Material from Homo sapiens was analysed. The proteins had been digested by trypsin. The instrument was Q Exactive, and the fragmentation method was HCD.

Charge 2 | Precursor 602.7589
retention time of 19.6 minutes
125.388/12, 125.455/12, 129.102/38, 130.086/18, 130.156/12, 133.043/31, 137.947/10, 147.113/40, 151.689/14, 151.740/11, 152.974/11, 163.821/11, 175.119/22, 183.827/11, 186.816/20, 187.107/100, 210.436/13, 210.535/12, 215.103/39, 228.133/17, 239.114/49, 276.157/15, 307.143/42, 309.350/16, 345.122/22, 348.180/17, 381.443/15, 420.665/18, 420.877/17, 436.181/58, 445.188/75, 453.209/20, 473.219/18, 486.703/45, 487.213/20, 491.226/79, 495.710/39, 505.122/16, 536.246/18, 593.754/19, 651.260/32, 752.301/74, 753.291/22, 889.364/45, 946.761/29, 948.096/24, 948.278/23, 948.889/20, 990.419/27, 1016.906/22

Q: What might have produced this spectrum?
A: DVTHTC(+57.02)PSC(+57.02)K
Conf.: firm, 99%

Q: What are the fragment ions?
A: y1 +K 147.113, y2 +C(+57.02) 307.143, y4 +PS 491.226, y5 +C(+57.02) 651.260, y6 +T 752.301, y7 +H 889.364, y7++ 445.188, y8 +T 990.419, y8++ 495.710, b2 +DV 215.103, b4 +TH 453.209, y1-H2O 129.102, y1-NH3 130.086, y4-H2O 473.219, y7-H2O++ 436.181, y8-H2O++ 486.703, b5-H2O 536.246, a2 187.107, p-H2O++ 593.754, int. TH 239.114, int. C(+57.02)PS 345.122, immonium C(cam) 133.043

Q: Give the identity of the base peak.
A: m/z 187.107: a2, the first 2 residues (DV), charge 1+, minus CO.

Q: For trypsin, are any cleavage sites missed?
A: None present.